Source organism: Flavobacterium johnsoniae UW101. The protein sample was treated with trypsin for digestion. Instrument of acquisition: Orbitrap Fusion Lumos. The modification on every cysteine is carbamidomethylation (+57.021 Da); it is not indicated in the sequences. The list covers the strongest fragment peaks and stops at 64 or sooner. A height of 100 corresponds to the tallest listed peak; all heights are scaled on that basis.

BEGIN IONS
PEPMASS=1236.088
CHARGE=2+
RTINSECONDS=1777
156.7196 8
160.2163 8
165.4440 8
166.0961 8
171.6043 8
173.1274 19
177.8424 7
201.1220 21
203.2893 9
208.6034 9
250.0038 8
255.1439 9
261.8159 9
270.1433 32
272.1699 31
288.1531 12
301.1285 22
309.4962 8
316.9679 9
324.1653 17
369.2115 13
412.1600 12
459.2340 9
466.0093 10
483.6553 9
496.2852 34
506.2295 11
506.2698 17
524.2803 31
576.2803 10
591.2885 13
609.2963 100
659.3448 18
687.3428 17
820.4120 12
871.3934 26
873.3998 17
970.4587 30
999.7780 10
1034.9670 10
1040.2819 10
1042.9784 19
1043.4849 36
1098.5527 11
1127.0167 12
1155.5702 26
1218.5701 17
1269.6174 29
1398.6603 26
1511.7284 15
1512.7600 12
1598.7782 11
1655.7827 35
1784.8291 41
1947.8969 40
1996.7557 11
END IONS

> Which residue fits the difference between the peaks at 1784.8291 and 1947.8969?
Taking the difference yields 163.0678, in agreement with tyrosine (Y), residue mass 163.0633.

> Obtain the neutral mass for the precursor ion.
2470.161 Da, calculated as (m/z − 1.00728) × 2.

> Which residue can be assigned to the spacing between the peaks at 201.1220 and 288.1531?
Observed 87.0311, residue mass 87.0320, matched to serine (S).

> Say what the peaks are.
272.1699 = y2 +PR, 609.2963 = y5 +SSY, 871.3934 = y7 +FD, 970.4587 = y8 +V, 1098.5527 = y9 +K, 1155.5702 = y10 +G, 1269.6174 = y11 +N, 1398.6603 = y12 +E, 1511.7284 = y13 +L, 1598.7782 = y14 +S, 1655.7827 = y15 +G, 1784.8291 = y16 +E, 1947.8969 = y17 +Y, 1042.9784 = y18^2 +H, 201.1220 = b2 +TV, 288.1531 = b3 +S, 524.2803 = b5 +VH, 687.3428 = b6 +Y, 873.3998 = b8 +EG, 255.1439 = y2-NH3, 591.2885 = y5-H2O, 1127.0167 = y20-H2O^2, 270.1433 = b3-H2O, 369.2115 = b4-H2O, 506.2698 = b5-H2O, 173.1274 = a2, 496.2852 = a5, 659.3448 = a6, 301.1285 = int HY, 324.1653 = int SVH, 1043.4849 = y18^2 M+1

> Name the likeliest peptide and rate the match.
TVSVHYEGSLENGKVFDSSYPR [secure, 99%]

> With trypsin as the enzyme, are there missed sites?
Yes: after K14 (1 in all).

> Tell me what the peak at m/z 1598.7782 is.
The ion at m/z 1598.7782 is y14, corresponding to the last 14 residues (SLENGKVFDSSYPR), charge 1+.

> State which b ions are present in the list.
b2, b3, b5, b6 and b8.